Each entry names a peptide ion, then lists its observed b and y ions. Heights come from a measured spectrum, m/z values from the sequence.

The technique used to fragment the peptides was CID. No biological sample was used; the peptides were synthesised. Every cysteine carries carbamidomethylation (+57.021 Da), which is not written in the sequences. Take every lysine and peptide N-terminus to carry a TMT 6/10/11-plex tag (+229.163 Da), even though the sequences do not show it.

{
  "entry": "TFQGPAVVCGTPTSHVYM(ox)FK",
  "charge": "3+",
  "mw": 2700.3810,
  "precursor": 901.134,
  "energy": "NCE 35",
  "mz_array": [331.218, 376.276, 417.225, 466.759, 478.286, 523.344, 535.289, 578.805, 606.345, 629.329, 663.366, 670.380, 677.855, 728.379, 756.890, 760.419, 831.456, 833.443, 836.905, 885.446, 886.439, 930.525, 932.511, 934.980, 935.973, 971.492, 1016.512, 1020.018, 1029.593, 1048.529, 1069.570, 1090.029, 1112.558, 1156.602, 1163.563, 1186.092, 1189.624, 1246.645, 1257.650, 1347.693, 1354.703, 1545.793, 1632.825],
  "intensity_array": [95, 904, 95, 95, 95, 333, 190, 190, 761, 143, 380, 333, 856, 285, 285, 143, 571, 999, 476, 809, 809, 761, 619, 523, 761, 95, 380, 48, 761, 333, 238, 285, 143, 143, 285, 190, 190, 190, 190, 761, 428, 48, 48],
  "assignment": ["b1", "y1", "y4^2", "y5^2", "b2", "y2", "y6^2", "y7^2", "b3", "y8^2", "b4", "y3", "y9^2", "y10^2", "y11^2", "b5", "b6", "y4", "y12^2", "b15^2", "y13^2", "b7", "y5", "b16^2", "y14^2", "y15^2", "b17^2", "y16^2", "b8", "y17^2", "y6", "b18^2", "y18^2", "y7", "b19^2", "y19^2", "b9", "b10", "y8", "b11", "y9", "b13", "b14"]
}

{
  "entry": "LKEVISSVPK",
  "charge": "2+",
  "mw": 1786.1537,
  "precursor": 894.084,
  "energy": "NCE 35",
  "mz_array": [343.254, 376.276, 473.328, 521.357, 564.873, 572.397, 608.389, 657.924, 659.429, 700.512, 706.450, 722.961, 746.461, 829.555, 859.545, 928.623, 958.613, 1041.707, 1087.656, 1128.739, 1215.771, 1314.840, 1411.892, 1444.914],
  "intensity_array": [20, 100, 999, 30, 30, 50, 80, 40, 70, 90, 20, 70, 170, 200, 100, 170, 70, 210, 50, 120, 180, 390, 10, 30],
  "assignment": ["b1", "y1", "y2", "b5^2", "b6^2", "y3", "b7^2", "b8^2", "y4", "b2", "b9^2", "y9^2", "y5", "b3", "y6", "b4", "y7", "b5", "y8", "b6", "b7", "b8", "b9", "y9"]
}

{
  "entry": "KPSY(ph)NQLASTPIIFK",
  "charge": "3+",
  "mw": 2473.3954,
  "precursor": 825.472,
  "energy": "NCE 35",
  "mz_array": [294.218, 342.744, 375.260, 376.276, 386.260, 423.786, 474.310, 507.775, 523.344, 553.345, 564.796, 587.428, 609.887, 628.826, 636.428, 673.916, 684.481, 685.368, 720.886, 730.937, 749.512, 764.402, 771.513, 814.926, 846.565, 852.452, 863.453, 919.995, 944.495, 947.613, 976.537, 1014.543, 1034.645, 1050.071, 1105.682, 1128.585, 1218.766, 1256.644, 1346.824, 1369.728, 1440.765, 1887.982],
  "intensity_array": [30, 40, 40, 350, 20, 70, 30, 20, 200, 40, 80, 140, 50, 250, 260, 50, 40, 480, 949, 80, 160, 240, 70, 130, 999, 20, 40, 100, 110, 130, 120, 40, 230, 110, 120, 60, 50, 40, 10, 10, 20, 10],
  "assignment": ["b1^2", "b2^2", "y4^2", "y1", "b3^2", "y5^2", "y6^2", "b4^2", "y2", "y8^2", "b5^2", "b1", "y9^2", "b6^2", "y3", "y10^2", "b2", "b7^2", "b8^2", "y11^2", "y4", "b9^2", "b3", "b10^2", "y5", "y12^2", "b11^2", "b12^2", "y14^2", "y6", "b13^2", "b4", "y7", "b14^2", "y8", "b5", "y9", "b6", "y10", "b7", "b8", "y14"]
}

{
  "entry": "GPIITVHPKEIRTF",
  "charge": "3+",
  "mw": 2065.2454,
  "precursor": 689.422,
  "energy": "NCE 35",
  "mz_array": [267.134, 268.663, 287.192, 384.244, 423.235, 474.297, 497.328, 511.813, 522.824, 536.319, 560.340, 610.413, 628.869, 665.362, 678.404, 701.453, 711.460, 728.927, 765.974, 785.469, 810.529, 822.516, 842.011, 890.538, 900.567, 947.588, 951.090, 1022.620, 1119.672, 1256.731, 1355.800, 1456.847],
  "intensity_array": [10, 20, 70, 10, 80, 100, 150, 30, 100, 529, 549, 240, 360, 230, 90, 120, 280, 100, 999, 90, 500, 100, 20, 240, 30, 410, 10, 40, 390, 100, 20, 30],
  "assignment": ["y2", "y4^2", "b1", "b2", "y3", "b7^2", "b3", "y6^2", "b8^2", "y4", "y7^2", "b4", "y8^2", "y5", "y9^2", "b9^2", "b5", "y10^2", "b10^2", "y11^2", "b6", "b11^2", "y12^2", "y13^2", "b12^2", "b7", "b13^2", "y6", "y7", "y8", "y9", "y10"]
}

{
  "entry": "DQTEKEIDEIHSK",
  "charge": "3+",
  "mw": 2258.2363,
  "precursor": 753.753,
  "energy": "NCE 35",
  "mz_array": [300.687, 345.197, 357.229, 376.276, 421.750, 463.308, 473.256, 479.264, 530.806, 535.806, 574.303, 595.327, 600.367, 651.869, 703.346, 709.382, 713.451, 773.904, 778.956, 830.446, 842.493, 843.477, 894.001, 898.975, 942.491, 958.030, 1060.604, 1070.604, 1189.646, 1199.647, 1417.757, 1546.800, 1659.884],
  "intensity_array": [60, 90, 10, 110, 30, 260, 50, 20, 60, 20, 50, 230, 390, 130, 100, 999, 180, 549, 150, 460, 380, 120, 60, 240, 40, 200, 20, 40, 30, 20, 50, 30, 30],
  "assignment": ["y3^2", "b1", "y4^2", "y1", "y5^2", "y2", "b2", "y6^2", "b5^2", "y7^2", "b3", "b6^2", "y3", "b7^2", "b4", "b8^2", "y4", "b9^2", "y9^2", "b10^2", "y5", "y10^2", "y11^2", "b11^2", "b12^2", "y12^2", "b5", "y7", "b6", "y8", "b8", "b9", "b10"]
}

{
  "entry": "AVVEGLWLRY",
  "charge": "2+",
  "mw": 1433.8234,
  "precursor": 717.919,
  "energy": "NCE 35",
  "mz_array": [301.207, 338.182, 400.276, 451.266, 468.751, 499.344, 518.285, 567.819, 627.382, 628.387, 637.346, 685.408, 750.430, 798.492, 807.451, 936.494, 984.572, 1035.562, 1097.656, 1134.631],
  "intensity_array": [190, 30, 200, 30, 20, 170, 20, 10, 999, 989, 699, 260, 30, 410, 500, 140, 190, 240, 100, 210],
  "assignment": ["b1", "y2", "b2", "y3", "y7^2", "b3", "y8^2", "y9^2", "b9^2", "b4", "y4", "b5", "y5", "b6", "y6", "y7", "b7", "y8", "b8", "y9"]
}

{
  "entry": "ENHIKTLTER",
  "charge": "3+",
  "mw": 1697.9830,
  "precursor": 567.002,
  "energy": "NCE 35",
  "mz_array": [175.119, 304.162, 305.661, 359.213, 362.203, 405.209, 473.256, 488.803, 518.293, 540.832, 545.345, 591.356, 610.315, 613.875, 619.341, 647.898, 670.896, 698.422, 723.399, 762.943, 976.599],
  "intensity_array": [100, 10, 50, 90, 30, 30, 100, 130, 50, 180, 999, 100, 140, 90, 80, 190, 240, 110, 60, 619, 50],
  "assignment": ["y1", "y2", "b3^2", "b1", "b4^2", "y3", "b2", "y6^2", "y4", "b5^2", "y7^2", "b6^2", "b3", "y8^2", "y5", "b7^2", "y9^2", "b8^2", "b4", "b9^2", "y6"]
}

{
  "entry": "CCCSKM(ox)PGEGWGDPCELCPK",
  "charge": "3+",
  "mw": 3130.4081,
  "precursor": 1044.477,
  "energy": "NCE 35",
  "mz_array": [376.276, 473.328, 566.788, 577.780, 633.359, 651.297, 699.824, 710.262, 728.334, 746.443, 792.856, 797.294, 821.367, 875.486, 914.406, 915.921, 942.917, 989.439, 1000.430, 1132.569, 1154.552, 1193.493, 1247.596, 1250.035, 1301.588, 1304.618, 1330.051, 1371.615, 1455.662, 1490.697, 1547.718, 1584.704, 1830.835],
  "intensity_array": [40, 190, 30, 50, 60, 30, 20, 10, 20, 80, 120, 10, 20, 30, 70, 50, 20, 10, 999, 759, 30, 40, 30, 40, 50, 60, 50, 10, 40, 10, 40, 10, 20],
  "assignment": ["y1", "y2", "y7^2", "b5^2", "y3", "b6^2", "b7^2", "b3", "b8^2", "y4", "b9^2", "b4", "b10^2", "y5", "b11^2", "y14^2", "b12^2", "y15^2", "b13^2", "y7", "b5", "b16^2", "y8", "b17^2", "b6", "y9", "b18^2", "y19^2", "b8", "y10", "y11", "b9", "y14"]
}

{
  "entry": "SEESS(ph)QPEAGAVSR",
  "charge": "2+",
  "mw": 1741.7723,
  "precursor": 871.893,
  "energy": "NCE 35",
  "mz_array": [262.151, 317.202, 345.182, 361.219, 432.257, 446.245, 489.278, 541.237, 560.315, 575.287, 649.275, 662.319, 689.358, 713.796, 786.410, 829.318, 914.469, 957.376, 1081.467, 1168.499, 1183.472, 1254.509, 1311.530, 1382.567, 1426.585, 1481.636, 1568.668],
  "intensity_array": [30, 60, 40, 20, 40, 150, 150, 20, 370, 370, 40, 210, 70, 190, 999, 290, 539, 50, 50, 110, 110, 100, 30, 40, 20, 70, 70],
  "assignment": ["y2", "b1", "y7^2", "y3", "y4", "b2", "y5", "y10^2", "y6", "b3", "y12^2", "b4", "y7", "y13^2", "y8", "b5", "y9", "b6", "y10", "y11", "b8", "b9", "b10", "b11", "y13", "b12", "b13"]
}

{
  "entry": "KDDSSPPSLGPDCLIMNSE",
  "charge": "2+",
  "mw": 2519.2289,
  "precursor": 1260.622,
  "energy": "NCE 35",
  "mz_array": [587.428, 593.260, 693.387, 702.455, 721.898, 770.425, 817.482, 827.938, 866.375, 904.514, 907.953, 964.495, 991.546, 1021.037, 1078.454, 1086.558, 1088.599, 1135.476, 1143.579, 1185.652, 1187.095, 1272.684, 1335.592, 1385.768, 1432.645, 1442.789, 1529.697, 1616.729, 1654.869, 1703.761, 1927.984],
  "intensity_array": [184, 53, 105, 368, 53, 53, 920, 394, 53, 158, 394, 683, 894, 999, 105, 421, 105, 342, 579, 79, 526, 131, 53, 631, 105, 368, 894, 53, 315, 131, 53],
  "assignment": ["b1", "y5", "b9^2", "b2", "b10^2", "b11^2", "b3", "b12^2", "y7", "b4", "b13^2", "b14^2", "b5", "b15^2", "y9", "b16^2", "b6", "y10", "b17^2", "b7", "b18^2", "b8", "y12", "b9", "y13", "b10", "y14", "y15", "b12", "y16", "b14"]
}

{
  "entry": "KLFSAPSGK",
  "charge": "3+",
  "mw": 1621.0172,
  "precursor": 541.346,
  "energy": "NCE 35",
  "mz_array": [294.218, 309.195, 344.713, 350.760, 376.276, 424.294, 433.297, 461.763, 467.810, 503.328, 518.305, 520.329, 551.855, 587.428, 595.371, 617.382, 623.882, 688.419, 700.512, 775.451, 847.581, 922.520, 934.613, 1005.650, 1035.604],
  "intensity_array": [50, 170, 10, 170, 40, 390, 120, 10, 430, 999, 10, 220, 30, 30, 80, 719, 30, 110, 20, 160, 30, 50, 40, 90, 20],
  "assignment": ["b1^2", "y4^2", "y5^2", "b2^2", "y1", "b3^2", "y2", "y7^2", "b4^2", "b5^2", "y8^2", "y3", "b6^2", "b1", "b7^2", "y4", "b8^2", "y5", "b2", "y6", "b3", "y7", "b4", "b5", "y8"]
}